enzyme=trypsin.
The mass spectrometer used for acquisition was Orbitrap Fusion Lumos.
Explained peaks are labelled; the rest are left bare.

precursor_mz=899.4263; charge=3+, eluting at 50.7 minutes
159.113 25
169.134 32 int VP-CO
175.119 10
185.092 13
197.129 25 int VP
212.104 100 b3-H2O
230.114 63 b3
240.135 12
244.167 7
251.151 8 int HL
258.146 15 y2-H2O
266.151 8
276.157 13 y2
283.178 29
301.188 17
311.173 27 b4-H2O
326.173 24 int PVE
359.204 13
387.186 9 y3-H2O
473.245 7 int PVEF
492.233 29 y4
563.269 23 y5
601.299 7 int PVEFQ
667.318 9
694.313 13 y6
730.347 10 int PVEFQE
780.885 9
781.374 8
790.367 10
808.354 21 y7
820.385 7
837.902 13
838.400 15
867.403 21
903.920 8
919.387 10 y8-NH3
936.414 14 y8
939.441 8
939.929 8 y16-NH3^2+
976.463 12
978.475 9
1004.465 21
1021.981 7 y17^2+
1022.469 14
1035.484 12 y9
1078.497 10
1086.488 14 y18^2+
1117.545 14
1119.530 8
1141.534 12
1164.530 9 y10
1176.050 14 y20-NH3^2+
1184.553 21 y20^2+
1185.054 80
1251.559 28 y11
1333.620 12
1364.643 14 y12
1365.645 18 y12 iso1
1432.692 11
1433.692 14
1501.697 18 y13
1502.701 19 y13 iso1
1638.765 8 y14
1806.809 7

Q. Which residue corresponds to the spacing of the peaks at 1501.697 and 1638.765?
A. That is a gap of 137.068, so it matches histidine (H) (residue mass 137.059).

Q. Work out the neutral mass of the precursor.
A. Taking the proton mass 1.00728 off the m/z and then multiplying by 3 gives 2695.257 Da.

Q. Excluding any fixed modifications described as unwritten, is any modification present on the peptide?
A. None.

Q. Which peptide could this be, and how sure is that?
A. AASVPVEFQEHHLSEVQNMASEEK
Conf.: 0.99

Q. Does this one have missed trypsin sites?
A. Count: 0.